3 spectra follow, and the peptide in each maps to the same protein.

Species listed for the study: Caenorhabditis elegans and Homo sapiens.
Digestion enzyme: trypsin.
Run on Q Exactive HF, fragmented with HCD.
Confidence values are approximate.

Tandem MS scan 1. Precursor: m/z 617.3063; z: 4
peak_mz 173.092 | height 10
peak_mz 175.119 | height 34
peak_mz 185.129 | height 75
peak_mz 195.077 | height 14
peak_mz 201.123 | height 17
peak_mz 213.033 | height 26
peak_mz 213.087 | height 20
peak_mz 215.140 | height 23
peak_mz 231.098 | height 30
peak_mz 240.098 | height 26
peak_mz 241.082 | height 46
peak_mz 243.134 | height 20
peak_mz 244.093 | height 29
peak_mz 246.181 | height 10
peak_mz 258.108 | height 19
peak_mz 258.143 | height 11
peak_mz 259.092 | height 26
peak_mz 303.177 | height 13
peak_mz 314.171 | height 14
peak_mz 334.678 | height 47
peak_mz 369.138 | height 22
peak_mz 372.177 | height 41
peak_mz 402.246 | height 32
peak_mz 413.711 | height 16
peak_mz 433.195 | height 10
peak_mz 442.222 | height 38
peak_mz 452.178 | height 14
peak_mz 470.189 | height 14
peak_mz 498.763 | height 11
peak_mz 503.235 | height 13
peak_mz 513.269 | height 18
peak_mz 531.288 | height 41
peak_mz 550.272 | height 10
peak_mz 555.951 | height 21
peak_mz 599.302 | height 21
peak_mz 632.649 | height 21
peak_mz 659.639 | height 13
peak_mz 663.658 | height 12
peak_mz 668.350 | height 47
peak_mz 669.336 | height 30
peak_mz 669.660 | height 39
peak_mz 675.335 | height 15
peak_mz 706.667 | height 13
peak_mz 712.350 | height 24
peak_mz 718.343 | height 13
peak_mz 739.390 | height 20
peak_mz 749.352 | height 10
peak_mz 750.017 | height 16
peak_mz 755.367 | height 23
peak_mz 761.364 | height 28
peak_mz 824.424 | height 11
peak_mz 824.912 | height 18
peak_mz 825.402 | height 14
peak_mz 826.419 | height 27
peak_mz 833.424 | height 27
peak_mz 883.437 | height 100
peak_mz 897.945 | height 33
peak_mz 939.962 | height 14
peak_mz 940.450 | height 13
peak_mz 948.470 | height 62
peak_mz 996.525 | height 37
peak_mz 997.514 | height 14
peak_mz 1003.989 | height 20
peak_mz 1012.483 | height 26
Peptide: ALEEQTEQREQQLGSAHEVQR
Conf.: confident
Interpreted peaks: [(175.119, "y1"), (185.129, "b2"), (213.087, "internal-TE-H2O"), (215.140, "internal-LE-CO"), (231.098, "internal-TE"), (240.098, "internal-EQ-H2O"), (241.082, "internal-EE-H2O"), (243.134, "internal-LE"), (258.108, "internal-EQ"), (258.143, "internal-LGS"), (259.092, "internal-EE"), (303.177, "y2"), (314.171, "b3"), (334.678, "y5^2"), (372.177, "internal-LEE"), (402.246, "y3"), (413.711, "y7^2"), (442.222, "y8^2"), (498.763, "y9^2"), (513.269, "y13^3"), (531.288, "y4"), (555.951, "y14^3"), (632.649, "y16^3"), (668.350, "y5"), (675.335, "y17^3"), (718.343, "y18^3"), (739.390, "y6"), (761.364, "y19^3"), (824.424, "y14-H2O^2"), (824.912, "y14-NH3^2"), (826.419, "y7"), (833.424, "y14^2"), (883.437, "y8"), (897.945, "y15^2"), (939.962, "y16-NH3^2"), (948.470, "y16^2"), (996.525, "y9"), (1003.989, "y17-NH3^2")]

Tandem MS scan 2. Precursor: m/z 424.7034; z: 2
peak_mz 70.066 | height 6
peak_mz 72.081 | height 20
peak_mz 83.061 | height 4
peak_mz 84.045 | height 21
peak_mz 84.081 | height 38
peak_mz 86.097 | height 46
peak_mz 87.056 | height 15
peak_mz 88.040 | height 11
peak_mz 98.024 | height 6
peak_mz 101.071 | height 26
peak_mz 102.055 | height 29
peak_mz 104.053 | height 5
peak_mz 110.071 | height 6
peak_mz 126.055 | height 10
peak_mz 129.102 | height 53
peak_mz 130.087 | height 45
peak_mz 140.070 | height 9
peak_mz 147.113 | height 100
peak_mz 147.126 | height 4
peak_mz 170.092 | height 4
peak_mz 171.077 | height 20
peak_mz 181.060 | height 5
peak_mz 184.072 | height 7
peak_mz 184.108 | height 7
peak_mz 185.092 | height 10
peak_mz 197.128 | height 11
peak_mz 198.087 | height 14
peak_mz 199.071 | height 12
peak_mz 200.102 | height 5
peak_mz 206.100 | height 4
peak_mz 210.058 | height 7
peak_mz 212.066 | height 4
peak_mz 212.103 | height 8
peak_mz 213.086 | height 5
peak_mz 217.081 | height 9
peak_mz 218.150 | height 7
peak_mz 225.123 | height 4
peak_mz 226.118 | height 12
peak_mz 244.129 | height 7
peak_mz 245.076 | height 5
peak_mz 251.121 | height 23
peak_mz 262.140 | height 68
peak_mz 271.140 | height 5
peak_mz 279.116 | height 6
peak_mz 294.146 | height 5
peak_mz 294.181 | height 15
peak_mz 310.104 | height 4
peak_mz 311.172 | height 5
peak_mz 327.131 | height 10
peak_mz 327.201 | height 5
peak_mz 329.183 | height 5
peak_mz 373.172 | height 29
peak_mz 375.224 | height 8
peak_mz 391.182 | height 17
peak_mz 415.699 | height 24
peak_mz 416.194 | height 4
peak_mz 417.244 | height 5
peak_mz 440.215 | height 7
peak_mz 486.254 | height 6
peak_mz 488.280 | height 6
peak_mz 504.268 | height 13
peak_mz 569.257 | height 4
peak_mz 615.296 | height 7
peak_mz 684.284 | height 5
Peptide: QSEIEDK
Conf.: confident
Interpreted peaks: [(84.045, "immonium E-H2O"), (84.081, "immonium K-NH3"), (86.097, "immonium L/I"), (88.040, "immonium D"), (101.071, "a1"), (102.055, "immonium E"), (129.102, "y1-H2O"), (130.087, "y1-NH3"), (147.113, "y1"), (198.087, "b2-H2O"), (199.071, "b2-NH3"), (217.081, "internal-SE"), (244.129, "y2-H2O"), (245.076, "internal-ED"), (262.140, "y2"), (327.131, "b3-H2O"), (373.172, "y3-H2O"), (391.182, "y3"), (415.699, "precursor-H2O^2"), (416.194, "precursor-NH3^2"), (440.215, "b4-H2O"), (486.254, "y4-H2O"), (504.268, "y4"), (569.257, "b5-H2O"), (615.296, "y5-H2O"), (684.284, "b6-H2O")]

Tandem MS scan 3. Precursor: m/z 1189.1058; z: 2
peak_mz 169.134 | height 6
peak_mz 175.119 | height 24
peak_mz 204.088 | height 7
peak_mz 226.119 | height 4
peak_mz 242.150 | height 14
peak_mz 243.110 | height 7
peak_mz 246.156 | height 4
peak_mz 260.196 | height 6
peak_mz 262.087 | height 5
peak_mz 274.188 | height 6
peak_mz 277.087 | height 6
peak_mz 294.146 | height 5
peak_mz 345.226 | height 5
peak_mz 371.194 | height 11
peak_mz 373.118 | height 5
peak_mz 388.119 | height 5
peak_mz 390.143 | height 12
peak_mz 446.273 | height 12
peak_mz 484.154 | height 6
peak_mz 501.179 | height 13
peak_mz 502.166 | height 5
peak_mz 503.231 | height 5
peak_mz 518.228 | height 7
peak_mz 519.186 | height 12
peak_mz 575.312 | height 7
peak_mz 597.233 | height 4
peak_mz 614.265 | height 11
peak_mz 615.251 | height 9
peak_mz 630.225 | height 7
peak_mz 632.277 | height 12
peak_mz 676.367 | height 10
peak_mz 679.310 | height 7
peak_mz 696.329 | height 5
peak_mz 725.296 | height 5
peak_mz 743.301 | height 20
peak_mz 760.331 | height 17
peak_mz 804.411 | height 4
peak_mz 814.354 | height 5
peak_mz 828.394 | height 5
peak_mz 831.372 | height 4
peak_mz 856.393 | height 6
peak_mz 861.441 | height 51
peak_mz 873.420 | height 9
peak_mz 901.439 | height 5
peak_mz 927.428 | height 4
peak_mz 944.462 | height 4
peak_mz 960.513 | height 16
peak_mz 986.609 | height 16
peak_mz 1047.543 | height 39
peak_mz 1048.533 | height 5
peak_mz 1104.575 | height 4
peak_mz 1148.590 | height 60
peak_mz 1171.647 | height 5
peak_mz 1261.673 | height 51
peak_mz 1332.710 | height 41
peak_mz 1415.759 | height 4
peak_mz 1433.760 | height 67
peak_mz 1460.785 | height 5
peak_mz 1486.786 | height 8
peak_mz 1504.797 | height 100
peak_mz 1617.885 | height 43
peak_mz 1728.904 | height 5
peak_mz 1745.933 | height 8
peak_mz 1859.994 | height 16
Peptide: LQEM[+15.9949]NQIATALTSVGQTETAVR
Conf.: confident
Interpreted peaks: [(175.119, "y1"), (242.150, "b2"), (243.110, "internal-NQ"), (262.087, "internal-M[+15.9949]N"), (274.188, "y2"), (277.087, "internal-EM[+15.9949]"), (345.226, "y3"), (371.194, "b3"), (390.143, "internal-M[+15.9949]NQ"), (446.273, "y4"), (503.231, "internal-M[+15.9949]NQI"), (518.228, "b4"), (519.186, "internal-QEM[+15.9949]N"), (575.312, "y5"), (614.265, "b5-H2O"), (615.251, "b5-NH3"), (632.277, "b5"), (676.367, "y6"), (696.329, "b6-CH4SO"), (743.301, "b6-NH3"), (760.331, "b6"), (804.411, "y7"), (856.393, "b7-NH3"), (861.441, "y8"), (873.420, "b7"), (927.428, "b8-NH3"), (944.462, "b8"), (960.513, "y9"), (1047.543, "y10"), (1148.590, "y11"), (1261.673, "y12"), (1332.710, "y13"), (1415.759, "y14-H2O"), (1433.760, "y14"), (1486.786, "y15-H2O"), (1504.797, "y15"), (1617.885, "y16"), (1728.904, "y17-NH3"), (1745.933, "y17"), (1859.994, "y18")]

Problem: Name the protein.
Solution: Spectrin alpha chain (spc-1, Q21408, Caenorhabditis elegans).